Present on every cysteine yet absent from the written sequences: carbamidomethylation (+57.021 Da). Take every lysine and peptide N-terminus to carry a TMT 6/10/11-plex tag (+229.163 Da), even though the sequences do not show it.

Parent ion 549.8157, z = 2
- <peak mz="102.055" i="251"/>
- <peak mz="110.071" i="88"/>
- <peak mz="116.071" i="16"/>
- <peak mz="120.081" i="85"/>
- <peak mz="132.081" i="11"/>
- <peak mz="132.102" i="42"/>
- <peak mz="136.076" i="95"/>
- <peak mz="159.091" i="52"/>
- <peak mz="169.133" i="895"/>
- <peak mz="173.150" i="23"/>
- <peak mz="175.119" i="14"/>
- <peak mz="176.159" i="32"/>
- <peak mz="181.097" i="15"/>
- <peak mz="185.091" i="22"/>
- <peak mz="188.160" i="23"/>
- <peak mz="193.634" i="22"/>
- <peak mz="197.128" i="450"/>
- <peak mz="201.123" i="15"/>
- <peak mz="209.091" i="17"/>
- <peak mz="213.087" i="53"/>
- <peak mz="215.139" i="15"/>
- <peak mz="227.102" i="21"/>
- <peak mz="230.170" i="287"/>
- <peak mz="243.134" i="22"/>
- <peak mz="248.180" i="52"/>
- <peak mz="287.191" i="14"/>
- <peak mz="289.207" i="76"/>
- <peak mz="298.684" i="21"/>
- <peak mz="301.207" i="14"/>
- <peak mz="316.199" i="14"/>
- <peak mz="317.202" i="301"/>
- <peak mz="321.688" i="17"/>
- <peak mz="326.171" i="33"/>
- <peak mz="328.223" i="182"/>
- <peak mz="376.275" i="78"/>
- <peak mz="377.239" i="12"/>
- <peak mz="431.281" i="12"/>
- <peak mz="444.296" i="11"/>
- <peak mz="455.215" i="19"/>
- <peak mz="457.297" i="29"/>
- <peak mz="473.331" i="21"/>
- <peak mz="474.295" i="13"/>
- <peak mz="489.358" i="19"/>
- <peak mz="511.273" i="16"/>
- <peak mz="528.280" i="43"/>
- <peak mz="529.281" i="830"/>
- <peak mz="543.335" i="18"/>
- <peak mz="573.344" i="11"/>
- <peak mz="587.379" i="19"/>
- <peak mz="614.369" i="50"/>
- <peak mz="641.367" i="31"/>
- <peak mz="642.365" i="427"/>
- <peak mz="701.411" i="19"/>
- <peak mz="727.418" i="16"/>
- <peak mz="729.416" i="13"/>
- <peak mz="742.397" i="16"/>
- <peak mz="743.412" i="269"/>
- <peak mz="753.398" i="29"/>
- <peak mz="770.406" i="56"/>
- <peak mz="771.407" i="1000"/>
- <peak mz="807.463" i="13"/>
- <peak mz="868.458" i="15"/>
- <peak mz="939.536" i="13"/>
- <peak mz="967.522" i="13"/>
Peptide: SPDLEPVL
Probability correct: 98%
Runners-up: -
Theoretical neutral mass: 1097.6171 Da
Intensity explained: 83%
Bond coverage: 6 of 7
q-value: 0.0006
Precursor neutral mass: 1097.617 Da
Cleavage: one end was not made by the enzyme
Residues whose order the peaks leave open: P2-D3
Fragment annotation: 102.06 immonium E, 132.10 y1, 169.13 int. PV-CO, 185.09 int. PD-CO, 197.13 int. PV, 209.09 int. EP-H2O, 213.09 int. PD, 215.14 int. LE-CO, 227.10 int. EP, 230.17 cleaved tag, 243.13 int. LE, 289.21 a1, 317.20 b1, 326.17 int. PDL, 328.22 y3, 455.22 int. PDLE, 511.27 b3-H2O, 529.28 b3, 614.37 a4, 642.37 b4, 743.41 a5, 753.40 b5-H2O, 771.41 b5, 868.46 b6, 939.54 a7, 967.52 b7

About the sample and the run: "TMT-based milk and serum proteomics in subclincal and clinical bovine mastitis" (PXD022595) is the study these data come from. Source organism: Bos taurus. Sample details: material: serum. The peptides come from proteins digested with trypsin. These spectra were measured on Q Exactive.